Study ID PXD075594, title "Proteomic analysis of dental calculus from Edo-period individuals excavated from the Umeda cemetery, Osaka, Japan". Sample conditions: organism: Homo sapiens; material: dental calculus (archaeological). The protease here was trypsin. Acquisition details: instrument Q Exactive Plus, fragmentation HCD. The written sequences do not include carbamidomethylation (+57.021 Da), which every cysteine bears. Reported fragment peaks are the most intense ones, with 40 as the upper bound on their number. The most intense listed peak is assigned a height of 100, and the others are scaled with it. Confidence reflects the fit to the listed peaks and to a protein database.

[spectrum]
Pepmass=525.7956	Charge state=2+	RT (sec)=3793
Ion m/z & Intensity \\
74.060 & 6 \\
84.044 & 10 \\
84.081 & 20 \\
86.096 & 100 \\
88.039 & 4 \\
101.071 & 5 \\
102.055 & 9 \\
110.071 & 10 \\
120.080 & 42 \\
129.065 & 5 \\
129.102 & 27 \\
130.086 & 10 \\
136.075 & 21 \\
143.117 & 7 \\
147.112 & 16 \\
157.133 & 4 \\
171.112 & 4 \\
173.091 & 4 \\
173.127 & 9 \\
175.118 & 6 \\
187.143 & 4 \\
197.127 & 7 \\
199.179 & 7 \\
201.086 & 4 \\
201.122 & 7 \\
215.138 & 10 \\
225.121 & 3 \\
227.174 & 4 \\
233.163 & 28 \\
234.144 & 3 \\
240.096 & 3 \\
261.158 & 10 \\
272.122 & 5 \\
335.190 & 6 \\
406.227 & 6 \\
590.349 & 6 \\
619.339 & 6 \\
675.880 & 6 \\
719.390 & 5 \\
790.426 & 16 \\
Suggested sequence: LFAEAIATSK
Est. probability: 99%
Alternatives: -
Theoretical neutral mass: 1049.5757 Da | Matched intensity: 72% | Bonds covered: 7 of 9 | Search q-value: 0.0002 | Observed mass: 1049.577 Da
Fragment annotation: imm. T = 74.060; imm. E-H2O = 84.044; imm. K-NH3 = 84.081; imm. L/I = 86.096; imm. E = 102.055; imm. F = 120.080; y1-H2O = 129.102; y1-NH3 = 130.086; y1 = 147.112; internal-AT = 173.091; internal-AE = 201.086; a2 = 233.163; y2 = 234.144; b2 = 261.158; internal-AEA = 272.122; y3 = 335.190; y4 = 406.227; y6 = 590.349; y7 = 719.390; y8 = 790.426